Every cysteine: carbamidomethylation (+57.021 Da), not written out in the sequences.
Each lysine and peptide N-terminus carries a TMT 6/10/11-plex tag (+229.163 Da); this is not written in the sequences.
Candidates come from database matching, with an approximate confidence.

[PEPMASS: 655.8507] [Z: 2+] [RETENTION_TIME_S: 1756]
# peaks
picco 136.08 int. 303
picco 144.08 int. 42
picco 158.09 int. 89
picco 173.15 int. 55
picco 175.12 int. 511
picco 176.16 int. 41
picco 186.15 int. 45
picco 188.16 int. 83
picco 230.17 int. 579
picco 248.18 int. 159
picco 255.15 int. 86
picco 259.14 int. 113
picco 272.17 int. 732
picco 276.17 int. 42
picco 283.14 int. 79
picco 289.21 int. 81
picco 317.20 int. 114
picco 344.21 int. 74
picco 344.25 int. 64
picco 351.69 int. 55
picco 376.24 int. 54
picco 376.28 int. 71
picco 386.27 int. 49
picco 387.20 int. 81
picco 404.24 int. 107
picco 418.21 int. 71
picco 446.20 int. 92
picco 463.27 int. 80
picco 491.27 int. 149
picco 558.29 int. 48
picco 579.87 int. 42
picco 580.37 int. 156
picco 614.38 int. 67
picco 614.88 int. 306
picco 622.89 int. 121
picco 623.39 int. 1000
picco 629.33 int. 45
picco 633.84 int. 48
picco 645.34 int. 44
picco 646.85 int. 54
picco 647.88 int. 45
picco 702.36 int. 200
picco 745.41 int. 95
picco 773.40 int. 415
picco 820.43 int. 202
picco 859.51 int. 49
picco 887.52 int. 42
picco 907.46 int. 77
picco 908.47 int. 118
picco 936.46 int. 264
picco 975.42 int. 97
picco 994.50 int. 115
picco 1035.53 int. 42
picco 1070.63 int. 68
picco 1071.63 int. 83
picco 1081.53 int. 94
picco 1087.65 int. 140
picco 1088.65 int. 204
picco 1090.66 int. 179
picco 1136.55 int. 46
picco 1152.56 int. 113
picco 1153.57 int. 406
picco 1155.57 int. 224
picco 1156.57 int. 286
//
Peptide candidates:
- SSSPGGAYVTR, 99%
Share of listed intensity explained: 42% | From protein: Vimentin (Vim, P20152) | Neutral mass: 1309.687 Da | Peptide ends: one end was not made by the enzyme
What each peak is: whole tag at 230.17 | y1 at 175.12 | b7 at 773.40 | imm. Y at 136.08 | b8 at 936.46 | y8 at 820.43 | b6 at 702.36 | b3 at 491.27 | a8 at 908.47 | y10 at 994.50 | b1 at 317.20 | y2-NH3 at 259.14 | b2 at 404.24 | a7 at 745.41 | int(PGGAY) at 446.20 | y1-NH3 at 158.09 | a1 at 289.21 | a3 at 463.27 | int(PGGA) at 283.14 | y9 at 907.46 | a2 at 376.24 | precursor-H2O^2+ at 646.85 | b5 at 645.34 | y2 at 276.17 | b9 at 1035.53

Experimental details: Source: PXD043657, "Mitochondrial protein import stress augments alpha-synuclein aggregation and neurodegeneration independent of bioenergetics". Taxon: Mus musculus. Proteolysis was carried out with trypsin. MS/MS acquired on Orbitrap Fusion Lumos.